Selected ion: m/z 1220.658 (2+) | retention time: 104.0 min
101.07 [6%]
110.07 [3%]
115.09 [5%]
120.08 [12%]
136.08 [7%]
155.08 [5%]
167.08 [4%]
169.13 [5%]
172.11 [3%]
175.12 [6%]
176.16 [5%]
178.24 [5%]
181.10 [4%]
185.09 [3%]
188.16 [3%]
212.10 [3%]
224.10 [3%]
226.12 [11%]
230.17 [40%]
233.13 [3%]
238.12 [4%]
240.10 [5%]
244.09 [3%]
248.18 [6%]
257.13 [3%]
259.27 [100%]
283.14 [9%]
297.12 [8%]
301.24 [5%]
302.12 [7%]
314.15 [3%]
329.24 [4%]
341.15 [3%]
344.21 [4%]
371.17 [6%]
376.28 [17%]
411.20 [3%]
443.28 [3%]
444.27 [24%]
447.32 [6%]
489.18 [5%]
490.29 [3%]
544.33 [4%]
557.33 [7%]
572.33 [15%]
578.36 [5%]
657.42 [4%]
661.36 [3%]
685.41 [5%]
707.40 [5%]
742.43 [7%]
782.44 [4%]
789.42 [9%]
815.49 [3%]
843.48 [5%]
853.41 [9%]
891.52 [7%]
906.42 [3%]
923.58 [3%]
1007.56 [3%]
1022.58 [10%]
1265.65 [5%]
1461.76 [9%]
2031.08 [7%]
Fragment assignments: imm(Q) 101.07; imm(F) 120.08; intact tag 230.17; a1 301.24; b1 329.24; y1 376.28; b2 444.27; y2 447.32; a3 544.33; b3 572.33; y3 578.36; a4 657.42; b4 685.41; y4 707.40; b5 742.43; a6 815.49; b6 843.48; y6 891.52
Best candidate: [TMT6plex]-VN[Deamidated]QIGTLTETFDAIEMAK[TMT6plex]
Reliability: 95%
PTMs: a TMT 6/10/11-plex tag on the N-terminus, deamidation on N2 and a TMT 6/10/11-plex tag on K18
Elemental formula: C102[13C]8H180N22[15N]2O35S
Calculated monoisotopic mass: 2439.2973 Da
Source protein: Enolase (eno, P37869)
Residues: 340-357
Residues the ladder does not order: L7-D12, A13-I14

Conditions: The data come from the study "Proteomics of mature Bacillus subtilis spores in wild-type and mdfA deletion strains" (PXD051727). Species sampled: Bacillus subtilis PY79. Experimental condition: strain: PY79; material: mature spores; extract: high pH reversed-phase peptide fraction; fraction: 4. Peptides were generated by digestion with trypsin. Mass spectrometer: Orbitrap Fusion.